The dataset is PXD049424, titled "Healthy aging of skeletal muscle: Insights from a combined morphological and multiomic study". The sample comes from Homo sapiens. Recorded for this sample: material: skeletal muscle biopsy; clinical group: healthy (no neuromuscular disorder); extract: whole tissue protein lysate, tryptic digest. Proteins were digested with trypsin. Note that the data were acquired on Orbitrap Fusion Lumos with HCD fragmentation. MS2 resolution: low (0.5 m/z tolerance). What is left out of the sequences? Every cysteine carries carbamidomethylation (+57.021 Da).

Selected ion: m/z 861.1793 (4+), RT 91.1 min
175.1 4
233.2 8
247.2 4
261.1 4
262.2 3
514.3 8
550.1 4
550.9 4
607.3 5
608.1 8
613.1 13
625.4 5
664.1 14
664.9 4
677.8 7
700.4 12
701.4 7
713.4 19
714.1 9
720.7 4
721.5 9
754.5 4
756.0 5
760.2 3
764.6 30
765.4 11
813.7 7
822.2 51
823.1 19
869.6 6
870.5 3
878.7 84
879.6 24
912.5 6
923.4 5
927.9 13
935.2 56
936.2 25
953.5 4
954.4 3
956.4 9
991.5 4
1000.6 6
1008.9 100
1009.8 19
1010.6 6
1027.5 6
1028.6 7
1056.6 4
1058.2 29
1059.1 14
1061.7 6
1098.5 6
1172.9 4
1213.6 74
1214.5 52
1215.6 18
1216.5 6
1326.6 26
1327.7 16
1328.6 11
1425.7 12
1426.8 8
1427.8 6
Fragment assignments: 1008.9 y18 2+ | 878.7 y16 2+ | 1213.6 b12 | 935.2 y17 2+ | 1214.5 b12 isotope | 1326.6 b13 | 713.4 b14 2+ | 1327.7 b13 isotope | 664.1 b13 2+ | 700.4 y6 | 1425.7 b14 | 765.4 y14 2+ | 721.5 y13 2+ | 956.4 b9 | 514.3 b10 2+ | 1426.8 b14 isotope | 233.2 a2 | 701.4 y6 isotope | 677.8 y12 2+ | 912.5 y8 | 1027.5 b10 | 1098.5 b11 | 261.1 b2 | 175.1 y1 | 1172.9 y21 2+ | 754.5 b7
Sequence: YPPPAVESDAADIVFLIDSSEGVR(+0.98)PDGFAHIR
Confidence in the match: tentative
Next best: YPPPAVESDAADIVFLIDSSEGVRPDGFAHIR via the M+1 peak (doubtful)
Deamidation and a 13C precursor both add about 1 Da.
Observed mass: 3440.688 Da